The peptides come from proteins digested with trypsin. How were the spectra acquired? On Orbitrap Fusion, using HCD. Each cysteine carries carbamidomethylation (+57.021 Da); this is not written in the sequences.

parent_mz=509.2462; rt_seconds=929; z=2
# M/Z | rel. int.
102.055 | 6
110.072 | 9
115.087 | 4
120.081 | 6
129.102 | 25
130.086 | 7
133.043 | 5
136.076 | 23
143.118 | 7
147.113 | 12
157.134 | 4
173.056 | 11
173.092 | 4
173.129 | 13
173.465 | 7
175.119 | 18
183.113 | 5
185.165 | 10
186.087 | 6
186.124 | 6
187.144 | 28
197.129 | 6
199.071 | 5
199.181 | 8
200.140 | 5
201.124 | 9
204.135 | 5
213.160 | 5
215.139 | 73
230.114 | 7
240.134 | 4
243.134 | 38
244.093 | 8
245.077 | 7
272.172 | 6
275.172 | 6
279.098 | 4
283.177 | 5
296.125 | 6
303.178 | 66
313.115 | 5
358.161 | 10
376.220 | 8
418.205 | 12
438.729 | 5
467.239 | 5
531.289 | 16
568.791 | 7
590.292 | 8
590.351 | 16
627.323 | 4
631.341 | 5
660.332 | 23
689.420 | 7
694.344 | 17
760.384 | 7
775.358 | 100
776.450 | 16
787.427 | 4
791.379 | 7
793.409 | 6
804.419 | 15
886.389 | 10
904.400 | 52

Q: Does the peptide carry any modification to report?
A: No, none.

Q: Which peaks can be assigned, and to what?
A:
175.119 → y1
303.178 → y2
418.205 → y3
531.289 → y4
660.332 → y5
775.358 → y6
904.400 → y7
243.134 → b2
358.161 → b3
886.389 → y7-H2O
215.139 → a2
244.093 → internal-DQ
245.077 → internal-ED
102.055 → E immonium

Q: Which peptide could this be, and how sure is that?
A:
  IEDELDQR (99%)

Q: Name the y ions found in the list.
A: y1, y2, y3, y4, y5, y6 and y7.

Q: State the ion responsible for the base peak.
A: At m/z 775.358 the ion is y6, which denotes the last 6 residues (DELDQR), charge 1+.

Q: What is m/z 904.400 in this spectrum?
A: m/z: 904.400 | Ion: y7 | Description: the last 7 residues (EDELDQR), charge 1+

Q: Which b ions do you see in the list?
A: b2 and b3.